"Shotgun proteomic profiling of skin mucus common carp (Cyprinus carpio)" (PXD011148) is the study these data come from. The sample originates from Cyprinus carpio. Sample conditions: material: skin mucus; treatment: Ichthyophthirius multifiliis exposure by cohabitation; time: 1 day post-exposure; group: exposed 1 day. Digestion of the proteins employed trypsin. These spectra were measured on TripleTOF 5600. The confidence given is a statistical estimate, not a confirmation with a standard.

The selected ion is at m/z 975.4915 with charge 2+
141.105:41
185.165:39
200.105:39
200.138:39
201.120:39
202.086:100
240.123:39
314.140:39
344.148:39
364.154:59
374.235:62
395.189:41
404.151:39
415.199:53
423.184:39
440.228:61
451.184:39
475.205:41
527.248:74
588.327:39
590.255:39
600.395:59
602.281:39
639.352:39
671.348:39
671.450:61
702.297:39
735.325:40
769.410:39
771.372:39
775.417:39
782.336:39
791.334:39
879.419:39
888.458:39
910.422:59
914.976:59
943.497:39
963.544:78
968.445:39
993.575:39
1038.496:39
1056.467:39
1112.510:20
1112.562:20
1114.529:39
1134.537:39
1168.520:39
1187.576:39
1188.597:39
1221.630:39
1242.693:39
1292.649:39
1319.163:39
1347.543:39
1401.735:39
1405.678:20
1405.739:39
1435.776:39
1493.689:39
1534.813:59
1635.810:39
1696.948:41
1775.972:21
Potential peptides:
  SNITEQGQEYEALLNIK	strong, 90%
Calculated monoisotopic mass: 1948.9742 Da; Share of listed intensity explained: 18%; Bond coverage: 7 of 16; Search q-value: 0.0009; Precursor neutral mass: 1948.968 Da; Stretches of unproven order: S1-N2, T4-E5, G7-E9, Y10-E11, A12-L14, N15-K17
Identified fragments:
141.105:41 ?
185.165:39 ?
200.105:39 ?
200.138:39 ?
201.120:39 ?
202.086:100 b2
240.123:39 ?
314.140:39 ?
344.148:39 ?
364.154:59 ?
374.235:62 y3
395.189:41 ?
404.151:39 ?
415.199:53 ?
423.184:39 ?
440.228:61 ?
451.184:39 ?
475.205:41 ?
527.248:74 b5-H2O
588.327:39 ?
590.255:39 ?
600.395:59 ?
602.281:39 ?
639.352:39 y11^2
671.348:39 ?
671.450:61 y6
702.297:39 ?
735.325:40 ?
769.410:39 ?
771.372:39 ?
775.417:39 ?
782.336:39 ?
791.334:39 ?
879.419:39 ?
888.458:39 ?
910.422:59 ?
914.976:59 ?
943.497:39 ?
963.544:78 y8
968.445:39 ?
993.575:39 ?
1038.496:39 ?
1056.467:39 ?
1112.510:20 ?
1112.562:20 ?
1114.529:39 ?
1134.537:39 ?
1168.520:39 ?
1187.576:39 ?
1188.597:39 ?
1221.630:39 ?
1242.693:39 ?
1292.649:39 ?
1319.163:39 ?
1347.543:39 ?
1401.735:39 ?
1405.678:20 ?
1405.739:39 y12
1435.776:39 ?
1493.689:39 ?
1534.813:59 ?
1635.810:39 y14
1696.948:41 ?
1775.972:21 ?